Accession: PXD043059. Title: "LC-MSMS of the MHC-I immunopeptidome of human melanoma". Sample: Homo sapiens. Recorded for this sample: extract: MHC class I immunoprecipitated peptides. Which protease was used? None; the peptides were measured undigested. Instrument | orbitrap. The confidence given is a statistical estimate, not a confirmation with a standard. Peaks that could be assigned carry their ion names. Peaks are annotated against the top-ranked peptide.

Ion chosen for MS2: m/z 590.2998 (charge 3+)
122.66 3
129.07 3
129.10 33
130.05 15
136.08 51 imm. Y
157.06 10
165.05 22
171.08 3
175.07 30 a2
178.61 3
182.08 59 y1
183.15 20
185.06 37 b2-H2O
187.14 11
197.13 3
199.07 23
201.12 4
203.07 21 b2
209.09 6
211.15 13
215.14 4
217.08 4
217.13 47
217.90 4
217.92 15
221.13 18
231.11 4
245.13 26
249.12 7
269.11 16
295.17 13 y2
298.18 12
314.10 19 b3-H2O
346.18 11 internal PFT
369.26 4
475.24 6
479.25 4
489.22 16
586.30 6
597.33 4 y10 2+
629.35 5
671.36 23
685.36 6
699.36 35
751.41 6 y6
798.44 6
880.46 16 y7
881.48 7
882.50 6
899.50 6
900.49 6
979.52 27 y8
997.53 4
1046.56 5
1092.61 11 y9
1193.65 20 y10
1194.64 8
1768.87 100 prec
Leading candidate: DSEPFTLVERDGKLY
Estimated confidence: near certain, 99%
PTMs: none; Formula: C79H121N19O27; Monoisotopic mass: 1767.8679 Da; Explained intensity: 47%; Bond coverage: 8 of 14; Protein's organism: Homo sapiens; Measured neutral mass: 1767.878 Da; Order not shown by the fragments: D1-S2, E3-F5, R10-K13